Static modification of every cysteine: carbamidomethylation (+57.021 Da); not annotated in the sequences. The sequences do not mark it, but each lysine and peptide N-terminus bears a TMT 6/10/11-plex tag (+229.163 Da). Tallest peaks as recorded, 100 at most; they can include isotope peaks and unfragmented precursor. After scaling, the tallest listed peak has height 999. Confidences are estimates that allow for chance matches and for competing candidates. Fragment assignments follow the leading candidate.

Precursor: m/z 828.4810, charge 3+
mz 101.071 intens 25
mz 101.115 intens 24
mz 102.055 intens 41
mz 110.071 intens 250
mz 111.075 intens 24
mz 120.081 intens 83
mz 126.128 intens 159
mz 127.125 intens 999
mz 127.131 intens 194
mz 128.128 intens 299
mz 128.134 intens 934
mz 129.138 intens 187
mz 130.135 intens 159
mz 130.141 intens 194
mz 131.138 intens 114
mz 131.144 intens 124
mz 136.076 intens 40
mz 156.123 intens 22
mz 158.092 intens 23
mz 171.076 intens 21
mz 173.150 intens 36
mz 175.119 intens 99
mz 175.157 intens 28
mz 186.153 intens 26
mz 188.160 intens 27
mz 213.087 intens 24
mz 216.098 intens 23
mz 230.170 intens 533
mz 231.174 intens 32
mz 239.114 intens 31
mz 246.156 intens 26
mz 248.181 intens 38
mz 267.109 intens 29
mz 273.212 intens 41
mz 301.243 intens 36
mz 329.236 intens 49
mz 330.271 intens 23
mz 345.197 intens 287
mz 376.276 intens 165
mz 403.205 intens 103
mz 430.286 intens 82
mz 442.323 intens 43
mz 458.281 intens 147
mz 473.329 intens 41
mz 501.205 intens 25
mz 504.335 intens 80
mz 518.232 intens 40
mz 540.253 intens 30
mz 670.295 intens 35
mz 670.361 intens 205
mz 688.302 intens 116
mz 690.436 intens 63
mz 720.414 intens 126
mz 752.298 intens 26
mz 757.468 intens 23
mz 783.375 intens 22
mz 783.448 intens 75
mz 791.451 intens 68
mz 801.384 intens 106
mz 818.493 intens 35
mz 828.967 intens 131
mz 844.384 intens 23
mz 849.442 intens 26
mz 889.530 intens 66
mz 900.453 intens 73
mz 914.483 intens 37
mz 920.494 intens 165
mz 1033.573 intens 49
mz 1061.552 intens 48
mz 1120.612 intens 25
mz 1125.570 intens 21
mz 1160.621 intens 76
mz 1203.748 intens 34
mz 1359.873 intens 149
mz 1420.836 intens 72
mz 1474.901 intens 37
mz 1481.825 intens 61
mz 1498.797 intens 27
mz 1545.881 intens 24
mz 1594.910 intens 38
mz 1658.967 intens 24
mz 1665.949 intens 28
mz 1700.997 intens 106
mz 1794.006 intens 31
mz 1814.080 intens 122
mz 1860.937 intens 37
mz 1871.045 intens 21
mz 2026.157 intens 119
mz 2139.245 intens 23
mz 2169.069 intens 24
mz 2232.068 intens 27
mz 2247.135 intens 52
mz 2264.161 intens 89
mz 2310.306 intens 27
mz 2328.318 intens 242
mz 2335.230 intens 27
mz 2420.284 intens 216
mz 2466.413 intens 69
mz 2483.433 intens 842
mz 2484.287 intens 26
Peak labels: y1 +K at 376.276, y2 +Q at 504.335, y4 +SV at 690.436, y5 +Q at 818.493, y6 +A at 889.530, y8 +KL at 1359.873, y9 +D at 1474.901, y11 +PE at 1700.997, y12 +L at 1814.080, y14 +PD at 2026.157, y15 +L at 2139.245, b1 +D at 345.197, b2 +L at 458.281, b4 +PD at 670.361, b5 +L at 783.448, b9 at 1481.825, b10 +L at 1594.910, b11 +A at 1665.949, b12 +Q at 1794.006, a2 at 430.286, prec at 2483.433, Q immonium at 101.071, E immonium at 102.055, cleaved tag at 230.170, reporter ion at 126.128, reporter ion at 127.125, reporter ion at 127.131, reporter ion at 128.128, reporter ion at 128.134, reporter ion at 129.138, reporter ion at 130.135, reporter ion at 130.141, reporter ion at 131.138, reporter ion at 131.144, cleaved tag iso1 at 231.174
Best hit: DLPDLPEDKLAQSVQK - 99%
Mods: only the fixed ones | Formula: C102[13C]12H190N23[15N]3O34 | Calculated monoisotopic mass: 2482.4251 Da | Share of listed intensity explained: 66% | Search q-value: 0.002 | Protein's organism: Homo sapiens | Observed mass: 2482.421 Da | Cleavage: one end was not made by the enzyme

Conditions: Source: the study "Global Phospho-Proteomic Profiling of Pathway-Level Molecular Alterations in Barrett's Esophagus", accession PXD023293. The biological material was derived from Homo sapiens. Experimental condition: material: esophageal biopsy; multiplexed: Barrett's esophagus, paired adjacent normal and non-Barrett's control biopsies. The protease used was trypsin. Recorded on Q Exactive HF-X. Peaks come from MaxQuant's processed lists, in which most multiply charged fragments are given as 1+.